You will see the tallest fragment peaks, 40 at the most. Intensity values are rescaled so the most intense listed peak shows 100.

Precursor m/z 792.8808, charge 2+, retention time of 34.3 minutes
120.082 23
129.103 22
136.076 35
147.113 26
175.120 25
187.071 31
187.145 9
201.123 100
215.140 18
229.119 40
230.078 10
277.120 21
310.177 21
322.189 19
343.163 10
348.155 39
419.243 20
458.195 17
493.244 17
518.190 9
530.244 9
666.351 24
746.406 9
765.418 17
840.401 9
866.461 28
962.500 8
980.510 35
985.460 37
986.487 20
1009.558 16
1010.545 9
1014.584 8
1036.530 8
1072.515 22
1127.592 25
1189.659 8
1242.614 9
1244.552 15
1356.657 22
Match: DINDFNTVNEIYK
Estimated confidence: secure
Runners-up: none
Modified residues: none; Calculated mass: 1583.7468 Da; Cleavages seen: 9 of 12; Species: Homo sapiens; Precursor neutral mass: 1583.747 Da; Residues whose order the peaks leave open: D1-I2, N9-I11
Marked peaks:
201.12: a2
229.12: b2
980.51: y8
136.08: immonium Y
866.46: y7
147.11: y1
1127.59: y9
666.35: y5
120.08: immonium F
129.10: y1-H2O
1356.66: y11
310.18: y2
765.42: y6
458.20: b4
230.08: internal-ND
343.16: b3
1242.61: y10
962.50: y8-H2O

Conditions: Source organism: Homo sapiens. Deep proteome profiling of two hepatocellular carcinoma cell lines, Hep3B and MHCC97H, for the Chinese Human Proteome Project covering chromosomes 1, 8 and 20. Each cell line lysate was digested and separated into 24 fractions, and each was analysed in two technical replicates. Sample details: run type: fraction series; strain: Hep3B; material: cells; health: hepatocellular carcinoma; method: Q Exactive, data-dependent LC-MS/MS; fraction: fraction 1. These are HCD spectra.